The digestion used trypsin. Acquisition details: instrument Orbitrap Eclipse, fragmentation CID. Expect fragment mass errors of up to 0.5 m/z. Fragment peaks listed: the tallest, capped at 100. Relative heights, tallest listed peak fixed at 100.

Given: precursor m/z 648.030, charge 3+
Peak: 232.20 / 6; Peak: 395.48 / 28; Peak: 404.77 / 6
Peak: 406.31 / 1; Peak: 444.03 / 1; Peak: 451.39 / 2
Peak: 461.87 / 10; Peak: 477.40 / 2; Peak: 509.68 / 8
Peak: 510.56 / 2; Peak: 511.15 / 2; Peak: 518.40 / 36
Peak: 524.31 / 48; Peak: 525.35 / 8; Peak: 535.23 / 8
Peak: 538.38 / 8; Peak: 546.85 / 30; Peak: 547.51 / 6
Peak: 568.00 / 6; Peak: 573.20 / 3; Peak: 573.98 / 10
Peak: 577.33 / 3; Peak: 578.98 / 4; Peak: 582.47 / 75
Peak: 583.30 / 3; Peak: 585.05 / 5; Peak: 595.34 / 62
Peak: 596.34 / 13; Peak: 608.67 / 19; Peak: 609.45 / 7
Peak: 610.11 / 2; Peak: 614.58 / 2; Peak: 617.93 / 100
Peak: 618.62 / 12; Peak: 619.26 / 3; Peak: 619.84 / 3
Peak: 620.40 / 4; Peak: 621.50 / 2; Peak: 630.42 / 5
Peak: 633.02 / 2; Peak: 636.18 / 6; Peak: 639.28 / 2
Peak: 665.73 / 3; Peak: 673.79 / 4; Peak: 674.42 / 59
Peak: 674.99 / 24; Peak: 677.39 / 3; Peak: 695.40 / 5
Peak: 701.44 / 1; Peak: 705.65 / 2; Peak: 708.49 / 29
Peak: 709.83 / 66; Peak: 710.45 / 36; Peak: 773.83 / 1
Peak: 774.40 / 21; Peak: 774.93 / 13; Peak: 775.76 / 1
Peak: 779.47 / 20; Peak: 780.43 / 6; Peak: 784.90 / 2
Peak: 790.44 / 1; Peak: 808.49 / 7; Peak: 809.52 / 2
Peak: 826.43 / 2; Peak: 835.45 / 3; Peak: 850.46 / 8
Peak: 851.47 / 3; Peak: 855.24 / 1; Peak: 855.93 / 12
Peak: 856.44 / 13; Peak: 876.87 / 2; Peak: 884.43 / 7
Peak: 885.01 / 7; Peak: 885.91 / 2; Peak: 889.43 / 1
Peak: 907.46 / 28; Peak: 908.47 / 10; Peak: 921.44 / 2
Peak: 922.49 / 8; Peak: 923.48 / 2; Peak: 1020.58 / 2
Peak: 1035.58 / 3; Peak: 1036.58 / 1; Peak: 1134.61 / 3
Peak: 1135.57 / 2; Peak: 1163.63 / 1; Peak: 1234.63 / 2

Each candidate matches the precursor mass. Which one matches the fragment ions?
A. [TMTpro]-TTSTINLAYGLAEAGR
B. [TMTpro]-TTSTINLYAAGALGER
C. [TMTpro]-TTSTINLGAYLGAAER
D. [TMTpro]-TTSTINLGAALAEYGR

D
Count of matched b and y ions: 13 for A, 12 for B, 14 for C and 20 for D.

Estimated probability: 90%
Peak labels: y2 232.20, y4 524.31, y5 595.34, y6 708.49, y7 779.47, y8 850.46, y9 907.46, y10 1020.58, y11 1134.61, y11^2 568.00, b1 406.31, b4 695.40, b5 808.49, b6 922.49, b6^2 461.87, b7 1035.58, b7^2 518.40, b8^2 546.85, b9^2 582.47, b10^2 617.93, b11^2 674.42, b12^2 709.83, b13^2 774.40, b14^2 856.44, b4-H2O 677.39, y4 13C 525.35, y5 13C 596.34, y7 13C 780.43, b5 13C 809.52, y8 13C 851.47, y9 13C 908.47, b6 13C 923.48, b7 13C 1036.58, y11 13C 1135.57